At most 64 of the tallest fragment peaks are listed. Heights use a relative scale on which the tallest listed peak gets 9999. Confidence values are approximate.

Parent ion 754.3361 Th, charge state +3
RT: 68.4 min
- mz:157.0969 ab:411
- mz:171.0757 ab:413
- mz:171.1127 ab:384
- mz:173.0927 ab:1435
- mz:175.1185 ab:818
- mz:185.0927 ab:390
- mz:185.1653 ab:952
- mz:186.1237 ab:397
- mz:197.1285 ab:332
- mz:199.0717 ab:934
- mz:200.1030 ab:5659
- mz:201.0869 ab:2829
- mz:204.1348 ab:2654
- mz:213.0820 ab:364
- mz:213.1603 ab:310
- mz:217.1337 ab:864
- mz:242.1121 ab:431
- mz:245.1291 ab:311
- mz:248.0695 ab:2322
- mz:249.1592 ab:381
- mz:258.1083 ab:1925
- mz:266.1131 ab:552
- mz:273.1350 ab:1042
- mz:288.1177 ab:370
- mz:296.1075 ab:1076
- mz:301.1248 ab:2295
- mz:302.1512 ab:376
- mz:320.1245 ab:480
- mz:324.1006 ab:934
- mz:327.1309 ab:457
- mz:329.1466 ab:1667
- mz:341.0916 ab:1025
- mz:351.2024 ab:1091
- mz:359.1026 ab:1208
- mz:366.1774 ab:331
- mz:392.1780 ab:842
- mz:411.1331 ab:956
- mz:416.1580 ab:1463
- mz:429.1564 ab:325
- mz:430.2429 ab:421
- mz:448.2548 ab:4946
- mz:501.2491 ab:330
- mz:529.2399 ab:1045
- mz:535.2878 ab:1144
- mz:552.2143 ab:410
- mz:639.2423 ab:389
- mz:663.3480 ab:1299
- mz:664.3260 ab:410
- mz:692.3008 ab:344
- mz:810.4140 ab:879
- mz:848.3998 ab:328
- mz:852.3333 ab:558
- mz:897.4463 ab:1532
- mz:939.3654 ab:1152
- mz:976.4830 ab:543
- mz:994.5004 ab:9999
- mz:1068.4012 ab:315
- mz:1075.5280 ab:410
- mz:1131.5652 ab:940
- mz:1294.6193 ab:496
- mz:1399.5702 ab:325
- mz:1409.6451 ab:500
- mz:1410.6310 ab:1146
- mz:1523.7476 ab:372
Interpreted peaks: 204.1348 y(2) +GK, 351.2024 y(3) +F, 448.2548 y(4) +P, 535.2878 y(5) +S, 663.3480 y(7) +GA, 810.4140 y(8) +F, 897.4463 y(9) +S, 994.5004 y(10) +P, 1131.5652 y(11) +H, 1294.6193 y(12) +Y, 1409.6451 y(13) +D, 200.1030 b(3) +AGA, 329.1466 b(4) +E, 186.1237 y(2)-H2O, 430.2429 y(4)-H2O, 976.4830 y(10)-H2O, 157.0969 int. PS-CO, 173.0927 int. AE-CO, 185.0927 int. PS, 201.0869 int. AE, 217.1337 int. PF-CO, 245.1291 int. PF, 248.0695 int. SC[+57.0215], 258.1083 int. GAE, 288.1177 int. AES, 296.1075 int. C[+57.0215]Y-CO, 302.1512 int. PFG, 324.1006 int. C[+57.0215]Y, 411.1331 int. SC[+57.0215]Y, 416.1580 int. DYH, 529.2399 int. IDYH, 552.2143 int. C[+57.0215]YID
Candidates, best first:
- AGAESC[+57.0215]YIDYHPSFGASPFGK (prob. 0.99)
Cleavages seen: 13 of 20 | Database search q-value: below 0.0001

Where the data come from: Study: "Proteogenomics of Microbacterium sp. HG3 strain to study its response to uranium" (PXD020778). Organism of origin: Microbacterium sp. Sample conditions: strain: HG3. Proteolytic enzyme: trypsin. Acquisition instrument: Q Exactive HF.